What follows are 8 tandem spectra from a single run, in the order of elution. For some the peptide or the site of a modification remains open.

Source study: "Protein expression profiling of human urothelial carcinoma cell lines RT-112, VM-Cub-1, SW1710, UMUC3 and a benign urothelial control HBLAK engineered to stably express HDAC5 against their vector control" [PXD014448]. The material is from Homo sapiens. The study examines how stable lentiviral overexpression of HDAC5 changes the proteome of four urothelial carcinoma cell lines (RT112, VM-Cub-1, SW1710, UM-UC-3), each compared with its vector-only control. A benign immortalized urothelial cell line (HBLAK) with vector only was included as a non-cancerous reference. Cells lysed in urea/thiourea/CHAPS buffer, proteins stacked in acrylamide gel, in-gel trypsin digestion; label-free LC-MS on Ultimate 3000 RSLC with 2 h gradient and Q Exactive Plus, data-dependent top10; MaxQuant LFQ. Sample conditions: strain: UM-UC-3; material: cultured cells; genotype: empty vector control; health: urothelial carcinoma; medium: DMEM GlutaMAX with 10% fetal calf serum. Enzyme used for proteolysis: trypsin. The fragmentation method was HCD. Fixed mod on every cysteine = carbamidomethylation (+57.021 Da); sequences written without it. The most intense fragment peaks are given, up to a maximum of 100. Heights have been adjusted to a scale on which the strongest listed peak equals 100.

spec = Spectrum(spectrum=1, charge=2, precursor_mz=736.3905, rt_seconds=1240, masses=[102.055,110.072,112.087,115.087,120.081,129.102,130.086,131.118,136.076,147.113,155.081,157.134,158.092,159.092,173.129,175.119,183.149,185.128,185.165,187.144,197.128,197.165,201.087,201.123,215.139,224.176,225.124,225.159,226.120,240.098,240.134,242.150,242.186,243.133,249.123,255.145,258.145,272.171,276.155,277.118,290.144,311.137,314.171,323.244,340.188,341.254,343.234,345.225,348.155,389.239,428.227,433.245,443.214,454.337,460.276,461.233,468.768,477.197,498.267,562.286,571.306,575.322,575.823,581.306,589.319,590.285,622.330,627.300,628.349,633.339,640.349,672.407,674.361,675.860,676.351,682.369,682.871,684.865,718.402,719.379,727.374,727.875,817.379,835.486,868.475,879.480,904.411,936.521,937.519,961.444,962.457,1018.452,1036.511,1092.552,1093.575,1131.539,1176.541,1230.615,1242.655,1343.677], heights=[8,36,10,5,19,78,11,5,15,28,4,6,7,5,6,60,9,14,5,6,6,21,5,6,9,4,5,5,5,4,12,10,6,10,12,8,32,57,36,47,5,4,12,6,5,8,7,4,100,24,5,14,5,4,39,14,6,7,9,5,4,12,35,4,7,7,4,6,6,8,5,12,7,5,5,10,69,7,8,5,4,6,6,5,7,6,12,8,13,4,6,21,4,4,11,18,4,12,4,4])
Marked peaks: 102.055 [imm E]; 112.087 [imm R-17]; 158.092 [y1-17]; 175.119 [y1]; 224.176 [b2-18]; 225.159 [b2-17]; 242.186 [b2]; 290.144 [y2]; 323.244 [b3-18]; 341.254 [b3]; 433.245 [b9-18^2]; 454.337 [b4]; 468.768 [b10-18^2]; 727.875 [p-17^2]; 817.379 [y8]; 904.411 [y9]; 936.521 [b10-18]; 937.519 [b10-17]; 1018.452 [y10]; 1131.539 [y11]; 1230.615 [y12]; 1343.677 [y13]
Top candidate: KLVINSGNGAVEDR
Confidence: probable

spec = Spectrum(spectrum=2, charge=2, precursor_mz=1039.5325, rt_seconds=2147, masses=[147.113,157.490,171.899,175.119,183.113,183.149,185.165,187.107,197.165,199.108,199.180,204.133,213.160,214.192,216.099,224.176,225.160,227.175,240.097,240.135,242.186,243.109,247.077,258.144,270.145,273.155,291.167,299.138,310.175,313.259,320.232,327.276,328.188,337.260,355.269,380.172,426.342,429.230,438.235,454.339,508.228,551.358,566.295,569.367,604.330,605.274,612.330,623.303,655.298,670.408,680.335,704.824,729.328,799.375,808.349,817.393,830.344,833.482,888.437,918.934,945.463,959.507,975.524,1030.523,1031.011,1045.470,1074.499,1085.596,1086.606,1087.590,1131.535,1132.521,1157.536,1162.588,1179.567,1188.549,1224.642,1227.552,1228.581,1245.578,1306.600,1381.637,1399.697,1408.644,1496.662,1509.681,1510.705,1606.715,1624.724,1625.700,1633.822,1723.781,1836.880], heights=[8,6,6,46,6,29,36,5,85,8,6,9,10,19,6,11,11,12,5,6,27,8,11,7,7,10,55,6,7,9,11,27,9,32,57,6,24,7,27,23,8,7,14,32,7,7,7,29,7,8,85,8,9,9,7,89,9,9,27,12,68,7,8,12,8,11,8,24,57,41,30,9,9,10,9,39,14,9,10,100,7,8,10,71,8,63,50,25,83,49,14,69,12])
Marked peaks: 147.113 [y1]; 185.165 [int. IV-28]; 187.107 [y2-17]; 199.180 [int. II-28]; 204.133 [y2]; 213.160 [int. IV]; 214.192 [a2]; 224.176 [b2-18]; 225.160 [b2-17]; 227.175 [int. II]; 242.186 [b2]; 243.109 [int. GGGA]; 273.155 [y3-18]; 291.167 [y3]; 327.276 [a3]; 328.188 [int. IVD]; 337.260 [b3-18]; 355.269 [b3]; 426.342 [a4]; 438.235 [y4]; 454.339 [b4]; 551.358 [b5-18]; 566.295 [y6]; 569.367 [b5]; 623.303 [y7]; 670.408 [b6]; 680.335 [y8]; 704.824 [y15^2]; 799.375 [y9-18]; 817.393 [y9]; 833.482 [b7]; 888.437 [y10]; 918.934 [y19^2]; 945.463 [y11]; 1030.523 [p-18^2]; 1031.011 [p-17^2]; 1131.535 [y12]; 1188.549 [y13]; 1227.552 [y14-18]; 1245.578 [y14]; 1408.644 [y15]; 1509.681 [y16]; 1606.715 [y17-18]; 1624.724 [y17]; 1723.781 [y18]; 1836.880 [y19]
Top candidate: KIIVDTYGGWGAHGGGAFSGK
Confidence: secure

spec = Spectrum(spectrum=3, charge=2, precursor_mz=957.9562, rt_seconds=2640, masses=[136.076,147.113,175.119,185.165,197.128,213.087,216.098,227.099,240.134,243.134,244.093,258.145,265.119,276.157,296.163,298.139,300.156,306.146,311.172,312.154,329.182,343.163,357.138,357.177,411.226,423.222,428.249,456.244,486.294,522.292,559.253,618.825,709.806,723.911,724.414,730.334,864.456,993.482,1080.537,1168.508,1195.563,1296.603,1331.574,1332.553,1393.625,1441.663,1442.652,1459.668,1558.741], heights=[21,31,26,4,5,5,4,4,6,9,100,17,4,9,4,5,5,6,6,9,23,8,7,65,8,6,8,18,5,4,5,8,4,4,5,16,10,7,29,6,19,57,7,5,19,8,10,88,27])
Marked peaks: 136.076 [imm Y]; 147.113 [y1]; 216.098 [a3]; 243.134 [int. EL]; 244.093 [b3]; 258.145 [y2-18]; 265.119 [int. YT]; 276.157 [y2]; 300.156 [int. GEL]; 329.182 [a4]; 357.177 [b4]; 423.222 [y3]; 428.249 [a5]; 456.244 [b5]; 522.292 [y4]; 730.334 [y12^2]; 864.456 [y7]; 1080.537 [y9]; 1195.563 [y10]; 1296.603 [y11]; 1393.625 [b13]; 1441.663 [y12-18]; 1442.652 [y12-17]; 1459.668 [y12]; 1558.741 [y13]
Top candidate: GGELVYTDSEARDVFEK
Confidence: secure

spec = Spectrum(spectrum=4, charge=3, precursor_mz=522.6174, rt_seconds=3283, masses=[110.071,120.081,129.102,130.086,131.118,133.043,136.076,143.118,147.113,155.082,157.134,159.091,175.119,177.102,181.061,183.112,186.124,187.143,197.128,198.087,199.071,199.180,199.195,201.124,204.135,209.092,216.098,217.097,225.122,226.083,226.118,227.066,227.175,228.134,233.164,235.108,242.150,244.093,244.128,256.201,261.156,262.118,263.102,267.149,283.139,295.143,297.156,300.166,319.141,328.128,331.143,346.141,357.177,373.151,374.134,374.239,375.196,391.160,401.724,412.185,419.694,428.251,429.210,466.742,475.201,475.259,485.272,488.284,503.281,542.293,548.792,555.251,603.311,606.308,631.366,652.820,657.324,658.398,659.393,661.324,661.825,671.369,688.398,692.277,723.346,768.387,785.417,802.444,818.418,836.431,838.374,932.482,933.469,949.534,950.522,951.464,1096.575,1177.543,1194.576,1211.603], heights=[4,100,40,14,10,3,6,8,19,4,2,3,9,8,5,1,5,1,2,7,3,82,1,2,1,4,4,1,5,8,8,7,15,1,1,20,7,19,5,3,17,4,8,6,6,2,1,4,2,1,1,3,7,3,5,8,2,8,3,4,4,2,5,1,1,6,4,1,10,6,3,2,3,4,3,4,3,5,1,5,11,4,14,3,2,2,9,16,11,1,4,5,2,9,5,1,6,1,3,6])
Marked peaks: 120.081 [imm F]; 129.102 [y1-18]; 130.086 [y1-17]; 147.113 [y1]; 186.124 [int. GK]; 199.180 [a2]; 216.098 [int. QD-28]; 227.175 [b2]; 228.134 [int. LN]; 235.108 [int. DF-28]; 242.150 [int. LQ]; 244.093 [int. QD]; 244.128 [y2-17]; 261.156 [y2]; 262.118 [int. FN]; 263.102 [int. DF]; 267.149 [int. FF-28]; 295.143 [int. FF]; 300.166 [int. NGK]; 319.141 [int. FNG]; 357.177 [int. LQD]; 374.239 [y3]; 391.160 [int. QDF]; 401.724 [y7^2]; 428.251 [int. GKEL]; 429.210 [int. NGKE]; 466.742 [y8-17^2]; 475.259 [y8^2]; 485.272 [y4-18]; 503.281 [y4]; 548.792 [y9^2]; 606.308 [y10^2]; 661.324 [y11-18^2]; 661.825 [y11-17^2]; 671.369 [y6-17]; 688.398 [y6]; 785.417 [y7-17]; 802.444 [y7]; 932.482 [y8-17]; 1096.575 [y9]; 1194.576 [y10-17]; 1211.603 [y10]
Top candidate: LLQDFFNGKELNK
Confidence: secure

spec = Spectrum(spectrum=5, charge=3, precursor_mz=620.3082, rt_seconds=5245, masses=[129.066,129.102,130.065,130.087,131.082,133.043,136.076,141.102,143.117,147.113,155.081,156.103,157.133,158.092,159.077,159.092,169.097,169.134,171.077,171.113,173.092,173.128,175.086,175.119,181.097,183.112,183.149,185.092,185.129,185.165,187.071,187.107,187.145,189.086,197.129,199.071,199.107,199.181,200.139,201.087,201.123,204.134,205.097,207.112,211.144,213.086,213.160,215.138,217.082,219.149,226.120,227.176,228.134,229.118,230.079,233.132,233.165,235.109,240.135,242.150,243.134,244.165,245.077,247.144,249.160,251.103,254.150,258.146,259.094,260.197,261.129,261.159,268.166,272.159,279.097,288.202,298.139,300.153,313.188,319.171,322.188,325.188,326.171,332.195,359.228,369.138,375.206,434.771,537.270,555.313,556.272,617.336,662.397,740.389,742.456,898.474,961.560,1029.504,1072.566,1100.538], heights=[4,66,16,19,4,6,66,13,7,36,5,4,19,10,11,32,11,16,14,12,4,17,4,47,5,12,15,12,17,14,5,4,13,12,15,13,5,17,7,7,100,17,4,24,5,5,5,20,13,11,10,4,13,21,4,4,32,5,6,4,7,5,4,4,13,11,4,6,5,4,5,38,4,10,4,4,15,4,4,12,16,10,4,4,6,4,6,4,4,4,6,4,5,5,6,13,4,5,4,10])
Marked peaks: none
Top candidate: not identified

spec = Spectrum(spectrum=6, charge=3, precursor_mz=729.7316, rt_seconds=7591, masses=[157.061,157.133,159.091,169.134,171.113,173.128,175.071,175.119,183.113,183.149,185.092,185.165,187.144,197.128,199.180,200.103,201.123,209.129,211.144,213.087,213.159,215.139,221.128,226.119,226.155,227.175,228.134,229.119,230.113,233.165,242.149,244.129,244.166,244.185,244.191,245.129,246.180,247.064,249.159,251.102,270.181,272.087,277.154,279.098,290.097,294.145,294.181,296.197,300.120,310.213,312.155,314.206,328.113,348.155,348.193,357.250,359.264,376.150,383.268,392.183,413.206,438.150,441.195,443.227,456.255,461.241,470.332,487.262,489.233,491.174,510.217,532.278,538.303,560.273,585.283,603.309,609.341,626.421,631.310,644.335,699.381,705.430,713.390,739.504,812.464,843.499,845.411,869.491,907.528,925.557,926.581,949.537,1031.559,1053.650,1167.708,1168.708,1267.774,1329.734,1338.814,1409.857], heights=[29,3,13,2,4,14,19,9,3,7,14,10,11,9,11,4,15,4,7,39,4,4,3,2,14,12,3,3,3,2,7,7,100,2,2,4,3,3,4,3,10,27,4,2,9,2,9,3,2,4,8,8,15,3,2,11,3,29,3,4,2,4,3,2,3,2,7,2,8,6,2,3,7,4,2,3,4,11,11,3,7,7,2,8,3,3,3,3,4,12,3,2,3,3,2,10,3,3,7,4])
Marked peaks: 157.061 [b2-18]; 159.091 [imm W]; 175.071 [b2]; 226.155 [y2-18]; 242.149 [int. AAV]; 244.166 [y2]; 270.181 [int. LGV]; 272.087 [b3-18]; 290.097 [b3]; 300.120 [int. SDP]; 328.113 [int. DPD]; 348.193 [int. YLA]; 357.250 [y3]; 376.150 [int. PDY]; 392.183 [int. DYL]; 470.332 [y4]; 489.233 [int. PDYL]; 491.174 [int. DPDY]; 560.273 [int. PDYLA]; 626.421 [y6]; 631.310 [int. PDYLAA]; 705.430 [y13^2]; 739.504 [y7]; 843.499 [y15^2]; 949.537 [y17^2]; 1168.708 [y10]; 1267.774 [y11]; 1338.814 [y12]; 1409.857 [y13]
Top candidate: SSDPDYLAAVDKWLGVLLPK
Confidence: secure

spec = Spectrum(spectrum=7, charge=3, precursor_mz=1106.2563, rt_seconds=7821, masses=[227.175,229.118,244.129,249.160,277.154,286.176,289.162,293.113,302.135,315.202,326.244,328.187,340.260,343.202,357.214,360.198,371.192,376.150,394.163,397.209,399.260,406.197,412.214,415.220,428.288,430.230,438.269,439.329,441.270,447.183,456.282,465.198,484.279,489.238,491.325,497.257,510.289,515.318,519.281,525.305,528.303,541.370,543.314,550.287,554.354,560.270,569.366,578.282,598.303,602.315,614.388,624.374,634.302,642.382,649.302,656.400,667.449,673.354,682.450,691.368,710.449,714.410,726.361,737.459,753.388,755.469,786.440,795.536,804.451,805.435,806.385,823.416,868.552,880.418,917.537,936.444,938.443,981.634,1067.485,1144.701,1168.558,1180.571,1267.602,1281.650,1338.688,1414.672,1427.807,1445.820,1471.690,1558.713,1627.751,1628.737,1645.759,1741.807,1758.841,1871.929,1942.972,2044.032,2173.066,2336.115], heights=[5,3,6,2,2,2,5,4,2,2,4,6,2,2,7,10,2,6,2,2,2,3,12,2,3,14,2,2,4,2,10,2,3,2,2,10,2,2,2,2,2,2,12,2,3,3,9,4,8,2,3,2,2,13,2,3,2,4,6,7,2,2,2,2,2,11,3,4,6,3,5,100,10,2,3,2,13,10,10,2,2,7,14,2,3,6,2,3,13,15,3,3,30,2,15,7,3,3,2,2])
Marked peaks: 227.175 [int. IL]; 229.118 [int. DL]; 244.129 [int. KD]; 249.160 [int. LY-28]; 277.154 [int. LY]; 286.176 [int. TAL]; 289.162 [y2]; 293.113 [int. YE]; 302.135 [int. ETA]; 315.202 [b3]; 326.244 [int. LVI]; 328.187 [int. DLV]; 340.260 [int. ILL]; 357.214 [int. KDL]; 360.198 [y3]; 376.150 [int. YET-18]; 394.163 [int. YET]; 399.260 [int. TALL]; 406.197 [int. LYE]; 412.214 [y7^2]; 415.220 [int. ETAL]; 430.230 [b4]; 439.329 [int. LVIL]; 441.270 [int. DLVI]; 456.282 [int. VKDL]; 465.198 [int. YETA]; 491.325 [b9^2]; 497.257 [y4]; 515.318 [a5]; 519.281 [int. LLYE]; 525.305 [b5-18]; 543.314 [b5]; 598.303 [y5]; 614.388 [a6]; 624.374 [b6-18]; 634.302 [y11^2]; 642.382 [b6]; 649.302 [int. PQTHAN]; 714.410 [b13-18^2]; 726.361 [y6]; 737.459 [b7-18]; 755.469 [b7]; 806.385 [y7-17]; 823.416 [y7]; 868.552 [b8]; 938.443 [y8]; 981.634 [b9]; 1067.485 [y9]; 1144.701 [b10]; 1168.558 [y21^2]; 1180.571 [y10]; 1267.602 [y11]; 1281.650 [y23^2]; 1414.672 [y12]; 1427.807 [b13-18]; 1445.820 [b13]; 1471.690 [y13]; 1558.713 [y14]; 1627.751 [y15-18]; 1628.737 [y15-17]; 1645.759 [y15]; 1741.807 [y16-17]; 1758.841 [y16]; 1871.929 [y17]; 1942.972 [y18]; 2044.032 [y19]; 2173.066 [y20]; 2336.115 [y21]
Top candidate: SVKDLVILLYETALLSSGFSLEDPQTHANR
Confidence: secure

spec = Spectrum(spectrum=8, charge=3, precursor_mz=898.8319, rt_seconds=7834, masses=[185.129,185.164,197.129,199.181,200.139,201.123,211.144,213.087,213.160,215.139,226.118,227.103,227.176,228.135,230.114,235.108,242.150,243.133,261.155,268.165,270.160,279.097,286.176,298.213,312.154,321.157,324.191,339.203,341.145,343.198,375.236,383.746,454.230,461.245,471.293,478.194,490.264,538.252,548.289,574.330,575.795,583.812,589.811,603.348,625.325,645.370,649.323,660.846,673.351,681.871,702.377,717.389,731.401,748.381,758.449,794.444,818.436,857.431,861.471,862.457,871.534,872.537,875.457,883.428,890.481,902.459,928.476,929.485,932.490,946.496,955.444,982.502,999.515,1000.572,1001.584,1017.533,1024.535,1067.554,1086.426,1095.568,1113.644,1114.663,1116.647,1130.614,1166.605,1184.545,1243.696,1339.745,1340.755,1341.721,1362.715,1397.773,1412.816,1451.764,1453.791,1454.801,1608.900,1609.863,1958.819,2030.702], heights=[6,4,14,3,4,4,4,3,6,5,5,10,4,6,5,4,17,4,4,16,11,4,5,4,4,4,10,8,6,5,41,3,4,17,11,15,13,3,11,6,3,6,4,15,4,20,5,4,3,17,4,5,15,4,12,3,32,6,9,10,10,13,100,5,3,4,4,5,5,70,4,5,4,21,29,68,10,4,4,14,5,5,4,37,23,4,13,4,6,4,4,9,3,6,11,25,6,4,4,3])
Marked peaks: 185.129 [int. AL]; 185.164 [a2]; 197.129 [int. LT-18]; 199.181 [int. LL-28]; 201.123 [int. TV]; 213.160 [b2]; 215.139 [int. LT]; 227.176 [int. LL]; 235.108 [int. YA]; 242.150 [int. QL]; 243.133 [int. EL]; 268.165 [int. ALT-18]; 279.097 [int. YD]; 286.176 [int. ALT]; 298.213 [int. ALL]; 375.236 [y3]; 490.264 [y4]; 548.289 [b9^2]; 583.812 [b10^2]; 603.348 [y5]; 681.871 [b12-18^2]; 717.389 [b13-18^2]; 731.401 [y6]; 748.381 [b6]; 818.436 [y7]; 861.471 [b7]; 875.457 [y8]; 928.476 [y9-18]; 929.485 [y9-18 isotope]; 946.496 [y9]; 999.515 [y10-18]; 1017.533 [y10]; 1024.535 [b8]; 1095.568 [b9]; 1130.614 [y11]; 1166.605 [b10]; 1243.696 [y12]; 1362.715 [b12-18]; 1397.773 [y14-18]; 1451.764 [b13]
Top candidate: LVKYDELYAALTALLAAGSQLDTVR
Confidence: secure